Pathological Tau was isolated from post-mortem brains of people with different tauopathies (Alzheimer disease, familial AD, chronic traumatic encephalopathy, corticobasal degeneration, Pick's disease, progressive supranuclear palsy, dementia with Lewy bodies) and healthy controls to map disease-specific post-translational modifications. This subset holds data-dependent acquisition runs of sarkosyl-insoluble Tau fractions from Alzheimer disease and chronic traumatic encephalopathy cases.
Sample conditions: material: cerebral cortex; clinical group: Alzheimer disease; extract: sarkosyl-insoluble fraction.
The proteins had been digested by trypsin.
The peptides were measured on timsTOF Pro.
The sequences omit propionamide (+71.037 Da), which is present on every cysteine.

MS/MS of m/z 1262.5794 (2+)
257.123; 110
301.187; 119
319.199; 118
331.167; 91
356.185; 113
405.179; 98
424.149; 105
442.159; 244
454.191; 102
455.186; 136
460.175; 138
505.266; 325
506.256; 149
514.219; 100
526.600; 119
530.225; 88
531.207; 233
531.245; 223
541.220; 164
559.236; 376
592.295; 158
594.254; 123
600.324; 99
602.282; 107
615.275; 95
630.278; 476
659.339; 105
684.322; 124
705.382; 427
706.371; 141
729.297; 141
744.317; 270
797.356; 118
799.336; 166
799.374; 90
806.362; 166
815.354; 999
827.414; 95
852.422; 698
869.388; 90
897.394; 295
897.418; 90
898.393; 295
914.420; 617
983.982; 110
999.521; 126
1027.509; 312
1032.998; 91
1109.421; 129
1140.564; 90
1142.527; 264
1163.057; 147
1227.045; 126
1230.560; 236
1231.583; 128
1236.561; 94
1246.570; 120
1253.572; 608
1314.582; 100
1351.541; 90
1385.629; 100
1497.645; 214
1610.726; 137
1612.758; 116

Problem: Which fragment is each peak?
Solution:
int(ANA): 257.123
y3-H2O: 301.187
y3: 319.199
int(M[Oxidation]LSG): 405.179
b5-H2O: 442.159
b5: 460.175
y5: 505.266
a6: 531.245
b6-H2O: 541.220
b6: 559.236
y6: 592.295
a7: 602.282
b7: 630.278
y7: 705.382
b8: 744.317
b9-H2O: 797.356
b9: 815.354
y8: 852.422
b10-NH3: 897.394
b10-NH3 isotope: 898.393
b10: 914.420
b11: 1027.509
y20++: 1032.998
b12: 1142.527
y24++: 1227.045
y11-H2O: 1236.561
prec-H2O++: 1253.572
b15: 1385.629
y14: 1497.645
y15: 1610.726

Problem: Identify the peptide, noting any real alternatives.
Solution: AEGSDVANAVLDGADCIM[Oxidation]LSGETAK (confident)

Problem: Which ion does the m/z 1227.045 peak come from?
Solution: m/z 1227.045 is labelled y24++, which refers to the last 24 residues (EGSDVANAVLDGADCIMLSGETAK), charge 2+.

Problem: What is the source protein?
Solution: Pyruvate kinase PKM (PKM, P14618), residues 343 to 367.

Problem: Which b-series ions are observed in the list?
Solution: b5, b6, b7, b8, b9, b10, b11, b12 and b15.

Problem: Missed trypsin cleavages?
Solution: Zero.